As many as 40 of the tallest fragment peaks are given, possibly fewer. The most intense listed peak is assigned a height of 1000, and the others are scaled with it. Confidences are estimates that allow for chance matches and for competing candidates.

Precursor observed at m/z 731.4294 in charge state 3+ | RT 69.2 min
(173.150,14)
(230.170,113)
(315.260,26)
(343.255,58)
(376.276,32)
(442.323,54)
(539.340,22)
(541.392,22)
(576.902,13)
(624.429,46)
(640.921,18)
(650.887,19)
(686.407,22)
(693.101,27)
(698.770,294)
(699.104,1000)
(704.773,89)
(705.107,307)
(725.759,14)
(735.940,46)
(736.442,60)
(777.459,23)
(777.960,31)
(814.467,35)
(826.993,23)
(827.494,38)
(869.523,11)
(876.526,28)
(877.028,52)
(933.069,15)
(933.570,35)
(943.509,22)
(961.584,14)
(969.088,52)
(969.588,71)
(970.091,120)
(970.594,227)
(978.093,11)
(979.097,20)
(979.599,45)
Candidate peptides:
#1 [+229.1629]-LVVT[+79.9663]GLK[+229.1629]EGAFYK[+229.1629] [near certain, 99%]
Modifications: a TMT 6/10/11-plex tag on the N-terminus, phosphorylation on T4, a TMT 6/10/11-plex tag on K7 and a TMT 6/10/11-plex tag on K13 | Formula: C92[13C]12H170N18[15N]3O27P | Calculated mass: 2191.2626 Da | Mass error: +1.7 ppm | Matched intensity: 35% | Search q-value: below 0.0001 | Protein's organism: Mus musculus | Residues whose order the peaks leave open: G5-L6, G9-A10
Fragment assignments: 230.170 intact tag, 315.260 a1, 343.255 b1, 376.276 y1, 442.323 b2, 539.340 y2, 541.392 b3, 624.429 b4-H3PO4, 640.921 b8-H3PO4^2, 650.887 y7^2, 686.407 y3, 698.770 parent-H3PO4^3, 725.759 parent-NH3^3, 735.940 y9^2, 736.442 y9^2+i, 777.459 y10-H3PO4^2, 777.960 y10-H3PO4^2+i, 814.467 y5, 826.993 y11-H3PO4^2, 827.494 y11-H3PO4^2+i, 876.526 y12-H3PO4^2, 877.028 y12-H3PO4^2+i, 943.509 y6

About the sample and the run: Sample source (organism): Mus musculus. Recorded for this sample: strain: C57BL/6J; material: quadriceps muscle; extract: TiO2 phosphopeptide enrichment (acetyl-lysine flow-through); sex: male; mixed groups: young, aged, aged + Corylin, pooled reference. enzyme=trypsin. The data come from Orbitrap Fusion Lumos.